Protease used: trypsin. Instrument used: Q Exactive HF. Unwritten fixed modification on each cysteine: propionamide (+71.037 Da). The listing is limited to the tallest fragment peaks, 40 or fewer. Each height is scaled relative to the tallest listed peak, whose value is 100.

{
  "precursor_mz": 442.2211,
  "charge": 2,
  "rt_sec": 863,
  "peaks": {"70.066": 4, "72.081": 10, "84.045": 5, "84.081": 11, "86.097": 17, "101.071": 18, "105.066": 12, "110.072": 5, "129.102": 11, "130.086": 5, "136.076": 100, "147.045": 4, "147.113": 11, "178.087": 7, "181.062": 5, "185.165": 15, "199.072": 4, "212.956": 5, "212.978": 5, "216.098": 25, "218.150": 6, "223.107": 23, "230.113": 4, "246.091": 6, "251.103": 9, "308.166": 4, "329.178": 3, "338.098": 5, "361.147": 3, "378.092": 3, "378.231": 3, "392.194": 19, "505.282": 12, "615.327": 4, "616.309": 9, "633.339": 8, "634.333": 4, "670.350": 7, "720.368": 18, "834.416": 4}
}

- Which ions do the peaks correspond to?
  m/z 136.076: immonium Y
m/z 216.098: int. SQ
m/z 223.107: a2
m/z 392.194: y3
m/z 101.071: immonium Q
m/z 720.368: y6
m/z 86.097: immonium L/I
m/z 505.282: y4
m/z 84.081: immonium K-17
m/z 147.113: y1
m/z 129.102: y1-18
m/z 251.103: b2
m/z 616.309: y5-17
m/z 633.339: y5
m/z 218.150: y2
m/z 246.091: int. CA
m/z 130.086: y1-17
m/z 84.045: immonium Q-17
m/z 361.147: b3-18

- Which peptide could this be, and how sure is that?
  YSQICAK [very high]

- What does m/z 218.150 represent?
  That peak, m/z 218.150, is y2: the last 2 residues (AK), charge 1+.

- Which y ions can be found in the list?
  y1, y2, y3, y4, y5 and y6.

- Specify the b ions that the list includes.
  b2.